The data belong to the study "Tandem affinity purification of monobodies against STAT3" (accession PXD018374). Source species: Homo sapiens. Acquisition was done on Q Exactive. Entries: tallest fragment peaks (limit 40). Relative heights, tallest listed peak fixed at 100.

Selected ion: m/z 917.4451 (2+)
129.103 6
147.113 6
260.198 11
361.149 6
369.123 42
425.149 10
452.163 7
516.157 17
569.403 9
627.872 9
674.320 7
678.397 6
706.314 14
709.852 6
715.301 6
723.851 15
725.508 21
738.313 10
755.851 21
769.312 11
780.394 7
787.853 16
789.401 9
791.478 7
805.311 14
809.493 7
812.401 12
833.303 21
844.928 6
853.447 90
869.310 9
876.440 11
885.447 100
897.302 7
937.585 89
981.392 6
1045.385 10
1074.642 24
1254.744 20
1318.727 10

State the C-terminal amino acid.
K = lysine.

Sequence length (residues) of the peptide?
The peptide is 15 residues long.

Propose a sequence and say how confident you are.
[-17.0265]-QPC[+57.0215]M[+15.9949]PM[+15.9949]HPDRPLVIK
Confidence in the match: 99%

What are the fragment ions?
ion	m/z
p-CH4SO^2	885.447
y8	937.585
b3	369.123
y9	1074.642
y6	725.508
b7-CH4SO	833.303
y11-CH4SO	1254.744
b4	516.157
b13^2	787.853
y2	260.198
b12^2	738.313
b9-CH4SO	1045.385
y11	1318.727
a7	869.310
y5	569.403
b4-CH4SO	452.163
b7	897.302
y1	147.113
int PDRPLV	678.397
y1-H2O	129.103